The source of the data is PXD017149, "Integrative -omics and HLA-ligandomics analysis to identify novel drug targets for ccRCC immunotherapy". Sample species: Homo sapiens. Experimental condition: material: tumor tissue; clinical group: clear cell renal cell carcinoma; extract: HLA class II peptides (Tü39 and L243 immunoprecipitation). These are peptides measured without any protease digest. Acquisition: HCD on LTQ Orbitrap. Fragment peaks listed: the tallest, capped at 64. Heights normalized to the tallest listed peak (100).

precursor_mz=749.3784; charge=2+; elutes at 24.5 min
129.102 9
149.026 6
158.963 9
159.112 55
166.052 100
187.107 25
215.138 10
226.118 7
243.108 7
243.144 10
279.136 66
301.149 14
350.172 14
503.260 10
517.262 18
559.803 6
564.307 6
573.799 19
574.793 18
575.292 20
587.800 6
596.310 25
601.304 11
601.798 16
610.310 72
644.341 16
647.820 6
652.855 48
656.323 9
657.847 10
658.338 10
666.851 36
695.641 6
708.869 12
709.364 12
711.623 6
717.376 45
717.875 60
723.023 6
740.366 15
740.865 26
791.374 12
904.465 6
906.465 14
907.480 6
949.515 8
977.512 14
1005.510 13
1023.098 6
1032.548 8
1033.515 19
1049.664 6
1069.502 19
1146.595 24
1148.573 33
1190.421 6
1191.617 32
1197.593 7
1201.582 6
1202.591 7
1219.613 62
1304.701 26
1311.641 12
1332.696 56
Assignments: 166.052 = y1, 279.136 = y2, 350.172 = y3, 1069.502 = y10, 1197.593 = y11, 1311.641 = y12, 656.323 = y12^2, 187.107 = b2, 301.149 = b3, 977.512 = b9, 1148.573 = b11, 574.793 = b11^2, 1219.613 = b12, 610.310 = b12^2, 1332.696 = b13, 666.851 = b13^2, 215.138 = y2-CH4SO, 1005.510 = y10-CH4SO, 1202.591 = b12-NH3, 601.304 = b12-H2O^2, 601.798 = b12-NH3^2, 657.847 = b13-H2O^2, 658.338 = b13-NH3^2, 159.112 = a2, 949.515 = a9, 1191.617 = a12, 1304.701 = a13, 717.376 = prec-CH4SO^2, 740.366 = prec-H2O^2, 740.865 = prec-NH3^2, 243.108 = internal-AGN, 243.144 = internal-NK, 575.292 = b11^2 iso1, 717.875 = prec-CH4SO^2 iso1
Proposed sequence: SVNKYRGTAGNALM(ox)
Assignment confidence: 99%
Mods: oxidation on M14 | Formula: C62H104N20O21S | Error: +1.1 ppm | From protein: Fibrinogen beta chain (FGB, P02675)